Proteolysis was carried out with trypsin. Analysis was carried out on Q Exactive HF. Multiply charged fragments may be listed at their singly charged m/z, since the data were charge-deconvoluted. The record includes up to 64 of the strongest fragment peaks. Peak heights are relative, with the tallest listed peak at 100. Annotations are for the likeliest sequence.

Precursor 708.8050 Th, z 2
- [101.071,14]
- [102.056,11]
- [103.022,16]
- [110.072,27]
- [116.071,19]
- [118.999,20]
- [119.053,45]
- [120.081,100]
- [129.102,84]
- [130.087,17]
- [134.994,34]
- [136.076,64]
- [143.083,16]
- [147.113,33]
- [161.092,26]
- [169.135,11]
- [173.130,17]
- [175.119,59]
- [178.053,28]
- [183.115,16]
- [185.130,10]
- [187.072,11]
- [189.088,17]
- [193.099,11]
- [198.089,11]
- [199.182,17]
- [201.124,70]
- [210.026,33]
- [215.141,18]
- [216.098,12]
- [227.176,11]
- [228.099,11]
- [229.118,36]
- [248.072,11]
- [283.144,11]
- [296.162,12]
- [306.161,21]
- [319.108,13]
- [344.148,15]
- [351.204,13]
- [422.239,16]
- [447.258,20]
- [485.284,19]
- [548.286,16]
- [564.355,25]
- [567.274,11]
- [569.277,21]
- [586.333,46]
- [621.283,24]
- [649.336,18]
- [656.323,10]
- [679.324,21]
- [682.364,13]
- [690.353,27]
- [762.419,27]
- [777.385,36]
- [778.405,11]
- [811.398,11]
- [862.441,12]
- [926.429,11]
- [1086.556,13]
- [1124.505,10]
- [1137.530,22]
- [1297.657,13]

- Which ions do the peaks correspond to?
  - y1, 147.113
- y3, 351.204
- y4, 422.239
- y5, 569.277
- y6, 682.364
- y7, 811.398
- y8, 926.429
- b2, 229.118
- b3, 344.148
- y1-H2O, 129.102
- y1-NH3, 130.087
- a2, 201.124
- imm(E), 102.056
- imm(F), 120.081

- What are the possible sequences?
  IDDM[Oxidation]DELM[Oxidation]AGFK [99%]

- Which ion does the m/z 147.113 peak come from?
  m/z 147.113 = y1; the last residue (K), charge 1+.